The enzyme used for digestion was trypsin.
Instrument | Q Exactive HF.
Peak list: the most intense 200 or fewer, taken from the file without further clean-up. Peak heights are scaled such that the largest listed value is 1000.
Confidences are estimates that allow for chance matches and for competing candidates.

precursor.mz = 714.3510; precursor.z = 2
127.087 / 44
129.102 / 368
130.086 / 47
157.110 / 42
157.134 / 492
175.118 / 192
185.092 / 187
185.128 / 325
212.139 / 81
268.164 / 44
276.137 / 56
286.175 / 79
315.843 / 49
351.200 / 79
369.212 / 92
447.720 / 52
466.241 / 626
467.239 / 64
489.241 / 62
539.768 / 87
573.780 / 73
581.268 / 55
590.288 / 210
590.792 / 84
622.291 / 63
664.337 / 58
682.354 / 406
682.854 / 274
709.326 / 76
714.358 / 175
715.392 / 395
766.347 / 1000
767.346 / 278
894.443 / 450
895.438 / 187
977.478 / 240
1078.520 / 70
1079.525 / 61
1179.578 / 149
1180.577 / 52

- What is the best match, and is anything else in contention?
  AITTM[+15.9949]KGGADSGFR
How sure: 99%

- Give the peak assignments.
  157.110 [y1-H2O], 157.134 [a2], 175.118 [y1], 185.128 [b2], 268.164 [b3-H2O], 276.137 [internal-M[+15.9949]K], 286.175 [b3], 369.212 [b4-H2O], 447.720 [y9 2+], 466.241 [y4], 467.239 [y4 M+1], 581.268 [y5], 590.288 [y12-CH4SO 2+], 590.792 [y12-CH4SO 2+ M+1], 622.291 [y12 2+], 682.354 [prec-CH4SO 2+], 682.854 [prec-CH4SO 2+ M+1], 709.326 [y7], 766.347 [y8], 767.346 [y8 M+1], 894.443 [y9], 977.478 [y10-CH4SO], 1078.520 [y11-CH4SO], 1079.525 [y11-CH4SO M+1], 1179.578 [y12-CH4SO], 1180.577 [y12-CH4SO M+1]